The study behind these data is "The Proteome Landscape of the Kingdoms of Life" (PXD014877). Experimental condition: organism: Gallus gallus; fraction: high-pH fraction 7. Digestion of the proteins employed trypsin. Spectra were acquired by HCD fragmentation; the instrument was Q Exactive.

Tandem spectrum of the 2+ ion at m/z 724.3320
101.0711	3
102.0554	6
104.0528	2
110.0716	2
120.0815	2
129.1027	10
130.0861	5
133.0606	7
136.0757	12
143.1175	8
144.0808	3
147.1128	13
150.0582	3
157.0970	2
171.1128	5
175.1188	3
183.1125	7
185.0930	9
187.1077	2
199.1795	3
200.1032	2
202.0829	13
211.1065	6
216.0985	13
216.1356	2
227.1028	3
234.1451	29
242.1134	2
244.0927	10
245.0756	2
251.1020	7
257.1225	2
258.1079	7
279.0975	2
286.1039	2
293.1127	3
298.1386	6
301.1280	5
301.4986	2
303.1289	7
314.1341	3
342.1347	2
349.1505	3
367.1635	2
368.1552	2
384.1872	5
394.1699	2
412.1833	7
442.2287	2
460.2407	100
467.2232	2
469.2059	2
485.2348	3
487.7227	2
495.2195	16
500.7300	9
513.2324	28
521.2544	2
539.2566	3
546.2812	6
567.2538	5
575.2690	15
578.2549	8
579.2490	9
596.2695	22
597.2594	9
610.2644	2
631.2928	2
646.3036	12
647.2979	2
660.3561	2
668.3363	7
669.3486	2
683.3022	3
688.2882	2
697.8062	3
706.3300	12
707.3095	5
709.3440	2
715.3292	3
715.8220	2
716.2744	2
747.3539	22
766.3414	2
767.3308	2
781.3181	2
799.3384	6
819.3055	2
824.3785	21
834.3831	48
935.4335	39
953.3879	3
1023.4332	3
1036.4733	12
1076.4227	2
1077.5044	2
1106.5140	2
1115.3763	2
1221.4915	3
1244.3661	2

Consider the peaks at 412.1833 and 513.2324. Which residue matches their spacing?
Delta = 101.0491; match: threonine (T) (residue mass 101.0477).

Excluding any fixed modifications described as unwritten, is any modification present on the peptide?
Yes, report cyclisation to pyroglutamate on the N-terminus.

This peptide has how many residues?
A total of 14 residues.

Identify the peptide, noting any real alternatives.
(-17.03)-QVSNTTSTADPESK (0.99)

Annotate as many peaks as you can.
147.1128 → y1+
234.1451 → y2+
460.2407 → y4+
575.2690 → y5+
646.3036 → y6+
747.3539 → y7+
834.3831 → y8+
935.4335 → y9+
1036.4733 → y10+
211.1065 → b2+
298.1386 → b3+
412.1833 → b4+
513.2324 → b5+
129.1027 → y1-H2O+
130.0861 → y1-NH3+
216.1356 → y2-H2O+
442.2287 → y4-H2O+
567.2538 → y11-NH3++
394.1699 → b4-H2O+
495.2195 → b5-H2O+
596.2695 → b6-H2O+
597.2594 → b6-NH3+
683.3022 → b7-H2O+
183.1125 → a2+
384.1872 → a4+
485.2348 → a5+
715.3292 → precursor-H2O++
715.8220 → precursor-NH3++
187.1077 → int. VS
202.0829 → int. SN
216.0985 → int. NT
227.1028 → int. PE
303.1289 → int. SNT
314.1341 → int. PES
101.0711 → imm Q
102.0554 → imm E

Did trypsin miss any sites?
None present.

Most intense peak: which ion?
The identity of the m/z 460.2407 peak is y4+: the last 4 residues (PESK), charge 1+.